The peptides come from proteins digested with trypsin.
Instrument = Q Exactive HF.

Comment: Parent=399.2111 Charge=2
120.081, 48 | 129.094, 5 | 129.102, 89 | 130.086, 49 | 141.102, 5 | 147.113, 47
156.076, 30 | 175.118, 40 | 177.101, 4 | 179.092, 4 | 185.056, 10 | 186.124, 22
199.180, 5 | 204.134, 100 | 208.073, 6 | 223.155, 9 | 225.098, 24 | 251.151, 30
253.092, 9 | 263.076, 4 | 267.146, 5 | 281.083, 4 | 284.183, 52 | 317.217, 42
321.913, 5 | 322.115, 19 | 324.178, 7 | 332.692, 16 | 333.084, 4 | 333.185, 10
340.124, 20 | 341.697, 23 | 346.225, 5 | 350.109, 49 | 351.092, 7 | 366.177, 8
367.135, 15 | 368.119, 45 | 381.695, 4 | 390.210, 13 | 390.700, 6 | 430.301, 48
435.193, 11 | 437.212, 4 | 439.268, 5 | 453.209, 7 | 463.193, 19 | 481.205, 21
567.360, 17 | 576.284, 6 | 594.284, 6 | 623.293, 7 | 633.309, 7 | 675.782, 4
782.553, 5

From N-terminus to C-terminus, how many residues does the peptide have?
Peptide length = 7 residues.

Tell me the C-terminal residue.
Lysine (K)

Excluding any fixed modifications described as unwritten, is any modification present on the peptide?
The answer is yes: deamidation on N2.

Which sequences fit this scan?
{"DN(+0.98)HLLGK": 0.99}

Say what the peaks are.
129.10 -> y1-18 | 130.09 -> y1-17 | 147.11 -> y1 | 186.12 -> y2-18 | 204.13 -> y2 | 223.16 -> internal-HL-28 | 225.10 -> internal-N(+0.98)H-28 | 251.15 -> internal-HL | 253.09 -> internal-N(+0.98)H | 284.18 -> y5^2 | 317.22 -> y3 | 333.19 -> y6-17^2 | 340.12 -> a3 | 341.70 -> y6^2 | 350.11 -> b3-18 | 351.09 -> b3-17 | 366.18 -> internal-N(+0.98)HL | 368.12 -> b3 | 390.70 -> precursor-17^2 | 430.30 -> y4 | 453.21 -> a4 | 463.19 -> b4-18 | 481.21 -> b4 | 567.36 -> y5 | 594.28 -> b5

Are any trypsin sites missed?
It has none.

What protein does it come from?
Endoplasmic reticulum chaperone BIP (BIP, P12794), residues 98 to 104 (not unique: other genes encoding it, 2).

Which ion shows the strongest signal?
The peak at m/z 204.134 belongs to y2, i.e. the last 2 residues (GK), charge 1+.

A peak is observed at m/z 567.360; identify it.
The peak at m/z 567.360 is y5: the last 5 residues (HLLGK), charge 1+.